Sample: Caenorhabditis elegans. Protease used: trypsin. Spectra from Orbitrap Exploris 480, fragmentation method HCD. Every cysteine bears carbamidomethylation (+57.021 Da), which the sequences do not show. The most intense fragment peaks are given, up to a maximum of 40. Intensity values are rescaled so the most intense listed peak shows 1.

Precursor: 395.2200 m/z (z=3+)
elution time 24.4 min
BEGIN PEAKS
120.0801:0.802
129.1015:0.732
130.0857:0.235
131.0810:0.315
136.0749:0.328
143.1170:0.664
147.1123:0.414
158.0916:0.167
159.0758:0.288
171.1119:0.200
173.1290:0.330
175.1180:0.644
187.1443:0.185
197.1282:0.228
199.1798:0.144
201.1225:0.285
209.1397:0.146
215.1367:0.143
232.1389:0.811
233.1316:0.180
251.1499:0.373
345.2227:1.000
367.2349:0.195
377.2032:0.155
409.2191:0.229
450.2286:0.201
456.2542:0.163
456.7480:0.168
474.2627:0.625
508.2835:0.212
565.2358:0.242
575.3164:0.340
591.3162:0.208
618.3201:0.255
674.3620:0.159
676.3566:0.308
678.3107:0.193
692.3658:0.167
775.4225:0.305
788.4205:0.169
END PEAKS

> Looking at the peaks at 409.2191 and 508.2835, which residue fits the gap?
gap=99.0644; residue=valine (V); residue mass=99.0684

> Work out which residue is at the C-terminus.
R = arginine.

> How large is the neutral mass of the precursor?
Neutral mass = 3 × (m/z − 1.00728) = 1182.638 Da.

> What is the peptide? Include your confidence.
GTLHVTTELGR (confidence 0.99)

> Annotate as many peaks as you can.
a2 = 131.0810 | internal LG-CO = 143.1170 | y1-NH3 = 158.0916 | b2 = 159.0758 | internal LG = 171.1119 | internal VT-CO = 173.1290 | y1 = 175.1180 | internal TL-CO = 187.1443 | internal TL-H2O = 197.1282 | internal VT = 201.1225 | internal TL = 215.1367 | y2 = 232.1389 | internal LH = 251.1499 | y3 = 345.2227 | b4 = 409.2191 | y4-H2O = 456.2542 | y8++ = 456.7480 | y4 = 474.2627 | b5 = 508.2835 | y5 = 575.3164 | b6-H2O = 591.3162 | y6 = 676.3566 | b7-H2O = 692.3658 | y7 = 775.4225

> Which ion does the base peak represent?
The peak at m/z 345.2227 is y3: the last 3 residues (LGR), charge 1+.